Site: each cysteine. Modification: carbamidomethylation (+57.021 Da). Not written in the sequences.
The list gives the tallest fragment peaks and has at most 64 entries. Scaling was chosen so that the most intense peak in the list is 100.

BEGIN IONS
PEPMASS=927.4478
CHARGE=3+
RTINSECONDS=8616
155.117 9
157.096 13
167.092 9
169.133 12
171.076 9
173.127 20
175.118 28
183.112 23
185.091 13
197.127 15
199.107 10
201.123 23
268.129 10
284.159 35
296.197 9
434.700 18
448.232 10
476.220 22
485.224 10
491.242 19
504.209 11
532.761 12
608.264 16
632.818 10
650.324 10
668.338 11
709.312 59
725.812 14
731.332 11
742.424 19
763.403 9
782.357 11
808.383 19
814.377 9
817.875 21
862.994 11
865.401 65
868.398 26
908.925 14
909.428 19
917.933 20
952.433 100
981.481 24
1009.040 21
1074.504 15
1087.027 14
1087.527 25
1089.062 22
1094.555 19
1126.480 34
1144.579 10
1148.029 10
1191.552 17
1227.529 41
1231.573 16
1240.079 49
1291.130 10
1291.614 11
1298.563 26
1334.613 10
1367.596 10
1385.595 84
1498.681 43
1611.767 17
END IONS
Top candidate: unknown
Observed mass: 2779.322 Da

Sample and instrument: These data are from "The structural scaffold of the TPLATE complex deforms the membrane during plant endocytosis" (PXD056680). Biological source: Arabidopsis thaliana. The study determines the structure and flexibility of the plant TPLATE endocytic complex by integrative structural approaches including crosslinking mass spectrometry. The digesting enzyme was trypsin.